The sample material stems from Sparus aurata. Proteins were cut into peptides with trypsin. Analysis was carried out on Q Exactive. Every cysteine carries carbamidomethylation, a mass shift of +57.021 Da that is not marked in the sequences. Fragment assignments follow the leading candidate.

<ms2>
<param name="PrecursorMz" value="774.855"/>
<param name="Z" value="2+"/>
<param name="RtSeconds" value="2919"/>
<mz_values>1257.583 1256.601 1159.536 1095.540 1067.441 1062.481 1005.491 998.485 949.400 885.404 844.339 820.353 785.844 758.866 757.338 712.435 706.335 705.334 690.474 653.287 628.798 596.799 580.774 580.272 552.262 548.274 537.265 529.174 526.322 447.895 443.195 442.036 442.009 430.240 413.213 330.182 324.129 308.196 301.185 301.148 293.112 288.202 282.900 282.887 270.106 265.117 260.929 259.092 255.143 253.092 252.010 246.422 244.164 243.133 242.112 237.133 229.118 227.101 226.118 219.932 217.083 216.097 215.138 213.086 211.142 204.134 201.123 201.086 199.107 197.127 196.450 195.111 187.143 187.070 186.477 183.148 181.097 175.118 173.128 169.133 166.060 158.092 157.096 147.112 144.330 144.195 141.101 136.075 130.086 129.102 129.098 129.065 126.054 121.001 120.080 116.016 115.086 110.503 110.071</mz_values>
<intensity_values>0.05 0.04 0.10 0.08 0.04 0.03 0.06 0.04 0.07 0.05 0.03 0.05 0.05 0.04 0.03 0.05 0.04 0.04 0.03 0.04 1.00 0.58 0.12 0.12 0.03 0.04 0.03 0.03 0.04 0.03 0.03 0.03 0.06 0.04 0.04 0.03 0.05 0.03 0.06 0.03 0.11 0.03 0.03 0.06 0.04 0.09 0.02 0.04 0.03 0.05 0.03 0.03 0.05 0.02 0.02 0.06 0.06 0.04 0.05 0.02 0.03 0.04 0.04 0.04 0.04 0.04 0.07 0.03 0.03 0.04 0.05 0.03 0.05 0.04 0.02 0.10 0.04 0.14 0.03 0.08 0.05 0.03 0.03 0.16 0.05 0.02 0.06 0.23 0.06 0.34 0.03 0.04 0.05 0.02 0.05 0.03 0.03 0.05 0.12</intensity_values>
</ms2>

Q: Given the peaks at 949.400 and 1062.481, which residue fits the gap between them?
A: With a residue mass of 113.084, leucine or isoleucine (L/I) matches the gap of 113.081.

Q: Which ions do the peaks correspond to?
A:
mz,ion
175.118,y1+ +R
430.240,y4+ +PSA
705.334,y7+ +GAM[+15.9949]
820.353,y8+ +D
949.400,y9+ +E
1062.481,y10+ +I
1159.536,y11+ +P
580.272,y11++
628.798,y12++ +P
293.112,b2+ +YE
158.092,y1-NH3+
413.213,y4-NH3+
885.404,y9-CH4SO+
998.485,y10-CH4SO+
1095.540,y11-CH4SO+
548.274,y11-CH4SO++
596.799,y12-CH4SO++
265.117,a2+
308.196,internal PPI
552.262,internal PPIED
136.075,immonium Y
580.774,y11++ isotope

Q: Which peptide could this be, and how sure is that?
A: YEPPIEDGAM[+15.9949]PSAR (0.99)